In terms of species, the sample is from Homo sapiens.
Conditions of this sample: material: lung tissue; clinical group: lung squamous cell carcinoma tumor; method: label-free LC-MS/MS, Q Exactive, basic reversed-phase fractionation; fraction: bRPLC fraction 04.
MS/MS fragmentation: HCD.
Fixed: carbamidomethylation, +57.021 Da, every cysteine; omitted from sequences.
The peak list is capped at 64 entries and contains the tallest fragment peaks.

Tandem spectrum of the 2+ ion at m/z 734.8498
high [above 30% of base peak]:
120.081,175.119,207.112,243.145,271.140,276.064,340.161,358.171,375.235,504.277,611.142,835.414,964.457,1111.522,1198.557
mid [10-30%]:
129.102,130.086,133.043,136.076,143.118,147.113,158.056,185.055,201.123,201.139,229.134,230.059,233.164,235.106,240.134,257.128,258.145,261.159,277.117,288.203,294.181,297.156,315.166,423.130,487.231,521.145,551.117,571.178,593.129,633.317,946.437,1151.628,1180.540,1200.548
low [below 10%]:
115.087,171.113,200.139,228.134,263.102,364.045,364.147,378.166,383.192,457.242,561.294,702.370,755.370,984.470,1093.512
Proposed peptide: [Carbamyl]-GGLSFETTEESLR (confident, 99%)
Monoisotopic mass: 1467.6842 Da | Share of listed intensity explained: 66% | Source protein: Heterogeneous nuclear ribonucleoproteins A2/B1 (HNRNPA2B1, P22626) | Precursor neutral mass: 1467.685 Da
Fragment assignments: y_1 175.12; y_2 288.20; y_3 375.24; y_4 504.28; y_5 633.32; y_7 835.41; y_8 964.46; y_9 1111.52; y_10 1198.56; b_2 158.06; b_3 271.14; b_4 358.17; y_9-18 1093.51; y_10-18 1180.54; b_4-18 340.16; b_5-18 487.23; a_3 243.15; int(GL-28) 143.12; int(GL) 171.11; int(LS) 201.12; int(SF-28) 207.11; int(SF) 235.11; int(GLS-18) 240.13; int(GLS) 258.15; int(FE) 277.12; int(SFE) 364.15; int(FET) 378.17; imm F 120.08